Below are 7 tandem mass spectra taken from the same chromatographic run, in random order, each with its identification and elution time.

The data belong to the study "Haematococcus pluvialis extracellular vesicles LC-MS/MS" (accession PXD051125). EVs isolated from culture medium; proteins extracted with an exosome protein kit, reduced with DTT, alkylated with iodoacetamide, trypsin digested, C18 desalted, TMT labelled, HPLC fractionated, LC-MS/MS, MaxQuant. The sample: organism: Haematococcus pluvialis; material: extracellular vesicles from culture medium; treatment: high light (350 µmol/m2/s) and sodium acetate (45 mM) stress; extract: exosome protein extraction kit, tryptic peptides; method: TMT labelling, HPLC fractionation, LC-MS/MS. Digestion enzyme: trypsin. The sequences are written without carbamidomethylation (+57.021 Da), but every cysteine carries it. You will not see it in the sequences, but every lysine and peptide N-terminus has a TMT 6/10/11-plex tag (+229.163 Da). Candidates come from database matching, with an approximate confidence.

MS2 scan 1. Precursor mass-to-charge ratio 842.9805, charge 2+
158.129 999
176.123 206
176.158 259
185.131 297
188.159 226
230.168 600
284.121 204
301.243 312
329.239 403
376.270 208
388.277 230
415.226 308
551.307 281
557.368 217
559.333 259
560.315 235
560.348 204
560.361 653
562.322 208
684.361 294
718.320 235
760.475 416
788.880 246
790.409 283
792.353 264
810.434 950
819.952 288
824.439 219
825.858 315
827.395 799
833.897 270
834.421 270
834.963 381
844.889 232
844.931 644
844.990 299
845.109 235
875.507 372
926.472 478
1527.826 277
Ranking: {"VSPAPEDLSPSK": "almost certain"}
Fragment matches:
158.129 999 ?
176.123 206 ?
176.158 259 ?
185.131 297 ?
188.159 226 ?
230.168 600 ?
284.121 204 ?
301.243 312 a1
329.239 403 b1
376.270 208 y1
388.277 230 a2
415.226 308 ?
551.307 281 y8++
557.368 217 ?
559.333 259 ?
560.315 235 ?
560.348 204 ?
560.361 653 y3
562.322 208 ?
684.361 294 ?
718.320 235 ?
760.475 416 y5
788.880 246 ?
790.409 283 ?
792.353 264 ?
810.434 950 ?
819.952 288 ?
824.439 219 ?
825.858 315 ?
827.395 799 ?
833.897 270 ?
834.421 270 ?
834.963 381 ?
844.889 232 ?
844.931 644 ?
844.990 299 ?
845.109 235 ?
875.507 372 y6
926.472 478 ?
1527.826 277 ?
RT: 29.7 min

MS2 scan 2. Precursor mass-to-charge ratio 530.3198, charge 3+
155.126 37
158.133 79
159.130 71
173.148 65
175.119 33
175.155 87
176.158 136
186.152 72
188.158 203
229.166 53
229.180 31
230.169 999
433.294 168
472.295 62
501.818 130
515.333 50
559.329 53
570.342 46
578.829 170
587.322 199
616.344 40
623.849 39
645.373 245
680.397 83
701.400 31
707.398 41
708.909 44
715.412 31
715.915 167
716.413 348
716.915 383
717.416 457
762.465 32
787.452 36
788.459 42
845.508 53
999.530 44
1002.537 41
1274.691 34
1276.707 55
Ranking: {"LEDKPDGK": "almost certain"}
Fragment matches:
155.126 37 ?
158.133 79 ?
159.130 71 ?
173.148 65 ?
175.119 33 ?
175.155 87 ?
176.158 136 ?
186.152 72 ?
188.158 203 ?
229.166 53 ?
229.180 31 ?
230.169 999 tag ion
433.294 168 y2
472.295 62 b2
501.818 130 y5++
515.333 50 ?
559.329 53 y6++
570.342 46 internal DKP
578.829 170 b6++
587.322 199 b3
616.344 40 ?
623.849 39 y7++
645.373 245 y4
680.397 83 ?
701.400 31 ?
707.398 41 ?
708.909 44 ?
715.412 31 ?
715.915 167 ?
716.413 348 ?
716.915 383 ?
717.416 457 ?
762.465 32 ?
787.452 36 ?
788.459 42 ?
845.508 53 ?
999.530 44 ?
1002.537 41 ?
1274.691 34 ?
1276.707 55 ?
RT: 23.3 min

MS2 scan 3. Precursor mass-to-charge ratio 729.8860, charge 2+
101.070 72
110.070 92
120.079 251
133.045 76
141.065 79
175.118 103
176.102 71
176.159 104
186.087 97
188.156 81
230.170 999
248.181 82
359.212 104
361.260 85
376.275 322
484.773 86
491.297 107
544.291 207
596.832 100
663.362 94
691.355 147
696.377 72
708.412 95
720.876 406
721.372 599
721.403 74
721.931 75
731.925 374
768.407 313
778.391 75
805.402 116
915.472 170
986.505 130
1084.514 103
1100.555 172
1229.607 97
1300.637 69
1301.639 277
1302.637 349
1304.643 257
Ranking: {"ENAFNYDK": "almost certain"}
Fragment matches:
101.070 72 ?
110.070 92 ?
120.079 251 imm F
133.045 76 ?
141.065 79 ?
175.118 103 ?
176.102 71 ?
176.159 104 ?
186.087 97 internal NA
188.156 81 ?
230.170 999 tag ion
248.181 82 ?
359.212 104 b1
361.260 85 ?
376.275 322 y1
484.773 86 ?
491.297 107 y2
544.291 207 b3
596.832 100 ?
663.362 94 a4
691.355 147 b4
696.377 72 ?
708.412 95 ?
720.876 406 precursor-H2O++
721.372 599 precursor-NH3++
721.403 74 ?
721.931 75 ?
731.925 374 ?
768.407 313 y4
778.391 75 ?
805.402 116 b5
915.472 170 y5
986.505 130 y6
1084.514 103 ?
1100.555 172 y7
1229.607 97 ?
1300.637 69 ?
1301.639 277 ?
1302.637 349 ?
1304.643 257 ?
RT: 30.3 min

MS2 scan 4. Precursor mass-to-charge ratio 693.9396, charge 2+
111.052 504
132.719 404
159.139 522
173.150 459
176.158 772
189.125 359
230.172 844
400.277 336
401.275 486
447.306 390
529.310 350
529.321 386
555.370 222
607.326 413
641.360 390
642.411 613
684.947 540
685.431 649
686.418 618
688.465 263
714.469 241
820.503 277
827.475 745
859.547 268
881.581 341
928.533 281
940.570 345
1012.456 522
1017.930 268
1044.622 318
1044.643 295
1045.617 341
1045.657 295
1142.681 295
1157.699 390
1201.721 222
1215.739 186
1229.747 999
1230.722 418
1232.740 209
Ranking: {"LGELGQLAK": "almost certain"}
Fragment matches:
111.052 504 ?
132.719 404 ?
159.139 522 ?
173.150 459 ?
176.158 772 ?
189.125 359 ?
230.172 844 tag ion
400.277 336 b2
401.275 486 ?
447.306 390 y2
529.310 350 ?
529.321 386 b3
555.370 222 ?
607.326 413 ?
641.360 390 ?
642.411 613 b4
684.947 540 precursor-H2O++
685.431 649 precursor-NH3++
686.418 618 ?
688.465 263 y4
714.469 241 ?
820.503 277 ?
827.475 745 b6
859.547 268 ?
881.581 341 ?
928.533 281 ?
940.570 345 b7
1012.456 522 ?
1017.930 268 ?
1044.622 318 y8
1044.643 295 ?
1045.617 341 y8 iso1
1045.657 295 ?
1142.681 295 ?
1157.699 390 ?
1201.721 222 ?
1215.739 186 ?
1229.747 999 ?
1230.722 418 ?
1232.740 209 ?
RT: 43.0 min

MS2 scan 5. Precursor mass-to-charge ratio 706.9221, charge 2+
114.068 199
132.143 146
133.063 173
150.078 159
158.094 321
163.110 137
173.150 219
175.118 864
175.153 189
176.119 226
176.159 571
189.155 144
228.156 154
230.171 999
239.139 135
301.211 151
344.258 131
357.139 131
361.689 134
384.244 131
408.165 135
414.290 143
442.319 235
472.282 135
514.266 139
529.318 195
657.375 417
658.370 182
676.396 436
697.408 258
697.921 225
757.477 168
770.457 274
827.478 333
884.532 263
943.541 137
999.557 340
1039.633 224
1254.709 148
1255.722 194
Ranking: {"ALDQLGLVQAR": "almost certain"}
Fragment matches:
114.068 199 ?
132.143 146 ?
133.063 173 ?
150.078 159 ?
158.094 321 y1-NH3
163.110 137 ?
173.150 219 ?
175.118 864 y1
175.153 189 ?
176.119 226 y1 iso1
176.159 571 ?
189.155 144 ?
228.156 154 ?
230.171 999 tag ion
239.139 135 ?
301.211 151 b1
344.258 131 ?
357.139 131 ?
361.689 134 ?
384.244 131 ?
408.165 135 ?
414.290 143 b2
442.319 235 ?
472.282 135 ?
514.266 139 ?
529.318 195 b3
657.375 417 b4
658.370 182 ?
676.396 436 ?
697.408 258 ?
697.921 225 precursor-H2O++
757.477 168 ?
770.457 274 b5
827.478 333 b6
884.532 263 y8
943.541 137 ?
999.557 340 y9
1039.633 224 b8
1254.709 148 ?
1255.722 194 ?
RT: 40.0 min

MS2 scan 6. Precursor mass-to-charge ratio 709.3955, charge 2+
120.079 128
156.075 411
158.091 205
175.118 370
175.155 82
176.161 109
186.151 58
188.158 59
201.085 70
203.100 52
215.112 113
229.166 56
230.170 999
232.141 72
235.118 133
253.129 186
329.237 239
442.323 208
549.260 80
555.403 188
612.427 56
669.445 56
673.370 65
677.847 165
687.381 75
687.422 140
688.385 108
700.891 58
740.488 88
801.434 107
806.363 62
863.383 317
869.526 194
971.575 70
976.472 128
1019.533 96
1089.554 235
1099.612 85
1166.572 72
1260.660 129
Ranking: {"VLIGGAETESGR": "almost certain"}
Fragment matches:
120.079 128 ?
156.075 411 ?
158.091 205 y1-NH3
175.118 370 y1
175.155 82 ?
176.161 109 ?
186.151 58 ?
188.158 59 ?
201.085 70 internal AE
203.100 52 ?
215.112 113 y2-NH3
229.166 56 ?
230.170 999 tag ion
232.141 72 y2
235.118 133 ?
253.129 186 ?
329.237 239 b1
442.323 208 b2
549.260 80 y5
555.403 188 b3
612.427 56 b4
669.445 56 b5
673.370 65 ?
677.847 165 ?
687.381 75 ?
687.422 140 ?
688.385 108 ?
700.891 58 precursor-NH3++
740.488 88 b6
801.434 107 ?
806.363 62 y8
863.383 317 y9
869.526 194 b7
971.575 70 ?
976.472 128 y10
1019.533 96 ?
1089.554 235 y11
1099.612 85 b9
1166.572 72 ?
1260.660 129 ?
RT: 29.4 min

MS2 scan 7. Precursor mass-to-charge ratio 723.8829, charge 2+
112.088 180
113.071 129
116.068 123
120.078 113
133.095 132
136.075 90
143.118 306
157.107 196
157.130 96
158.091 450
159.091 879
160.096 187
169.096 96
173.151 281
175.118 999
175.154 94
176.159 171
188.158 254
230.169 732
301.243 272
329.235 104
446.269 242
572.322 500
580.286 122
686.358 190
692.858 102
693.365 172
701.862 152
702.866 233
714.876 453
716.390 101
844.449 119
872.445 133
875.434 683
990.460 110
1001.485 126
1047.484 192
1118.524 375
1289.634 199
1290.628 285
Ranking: {"VAGDGGWETGLR": "almost certain"}
Fragment matches:
112.088 180 imm R-NH3
113.071 129 ?
116.068 123 ?
120.078 113 ?
133.095 132 ?
136.075 90 ?
143.118 306 ?
157.107 196 y1-H2O
157.130 96 ?
158.091 450 y1-NH3
159.091 879 imm W
160.096 187 ?
169.096 96 ?
173.151 281 ?
175.118 999 y1
175.154 94 ?
176.159 171 ?
188.158 254 ?
230.169 732 tag ion
301.243 272 a1
329.235 104 b1
446.269 242 y4
572.322 500 b4
580.286 122 ?
686.358 190 b6
692.858 102 ?
693.365 172 ?
701.862 152 ?
702.866 233 ?
714.876 453 precursor-H2O++
716.390 101 ?
844.449 119 a7
872.445 133 b7
875.434 683 y8
990.460 110 y9
1001.485 126 b8
1047.484 192 y10
1118.524 375 y11
1289.634 199 ?
1290.628 285 ?
RT: 34.7 min